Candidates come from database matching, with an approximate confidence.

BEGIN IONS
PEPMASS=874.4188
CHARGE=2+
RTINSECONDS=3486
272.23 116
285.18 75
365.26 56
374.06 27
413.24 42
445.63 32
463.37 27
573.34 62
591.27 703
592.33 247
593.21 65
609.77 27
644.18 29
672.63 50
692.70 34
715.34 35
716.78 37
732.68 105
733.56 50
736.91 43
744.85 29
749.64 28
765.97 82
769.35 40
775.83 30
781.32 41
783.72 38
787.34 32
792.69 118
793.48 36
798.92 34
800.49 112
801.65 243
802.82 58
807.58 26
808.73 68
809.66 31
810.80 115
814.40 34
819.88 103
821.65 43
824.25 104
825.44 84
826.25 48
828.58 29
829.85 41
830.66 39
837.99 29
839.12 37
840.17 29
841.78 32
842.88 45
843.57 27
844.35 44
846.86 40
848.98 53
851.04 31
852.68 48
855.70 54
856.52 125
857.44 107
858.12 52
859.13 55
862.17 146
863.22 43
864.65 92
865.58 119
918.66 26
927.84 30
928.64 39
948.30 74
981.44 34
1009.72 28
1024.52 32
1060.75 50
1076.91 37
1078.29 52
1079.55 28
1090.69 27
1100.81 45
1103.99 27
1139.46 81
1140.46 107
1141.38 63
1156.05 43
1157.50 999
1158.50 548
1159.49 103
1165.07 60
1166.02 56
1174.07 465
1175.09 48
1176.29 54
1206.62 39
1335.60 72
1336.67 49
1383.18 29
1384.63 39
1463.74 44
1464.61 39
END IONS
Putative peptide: FHKEEEKNDPEFAK
Probability: 0.99
Mods: none
Monoisotopic mass: 1746.8213 Da
Precursor error: +1.0 ppm
Observed mass: 1746.823 Da
Marked peaks:
| m/z | ion |
|---|---|
| 1157.50 | b9 |
| 591.27 | y5 |
| 1158.50 | b9 13C |
| 592.33 | y5 13C |
| 865.58 | parent-H2O++ |
| 800.49 | b6 |
| 1140.46 | b9-NH3 |
| 732.68 | y12++ |
| 765.97 | b12++ |
| 1139.46 | b9-H2O |
| 285.18 | b2 |
| 1335.60 | y11 |
| 1141.38 | b9-NH3 13C |
| 573.34 | y5-H2O |
| 365.26 | y3 |
| 1336.67 | y11 13C |
| 1463.74 | y12 |
| 413.24 | b3 |
| 1206.62 | y10 |
| 1464.61 | y12 13C |
| 1024.52 | b8-H2O |

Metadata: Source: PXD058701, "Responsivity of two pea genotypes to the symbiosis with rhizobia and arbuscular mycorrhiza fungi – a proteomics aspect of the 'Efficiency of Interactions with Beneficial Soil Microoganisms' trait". Taxonomy: Lathyrus oleraceus. Sample conditions: strain: k-8274 (cv. Vendevil, highly responsive); material: root; treatment: Rhizobium leguminosarum bv. viciae RCAM 1026 + arbuscular mycorrhizal fungi; time: 4 weeks growth; medium: non-sterile soil. The peptides come from proteins digested with trypsin. Acquired on LTQ Orbitrap with CID. Fragments were measured at unit resolution, so match them within 0.5 m/z.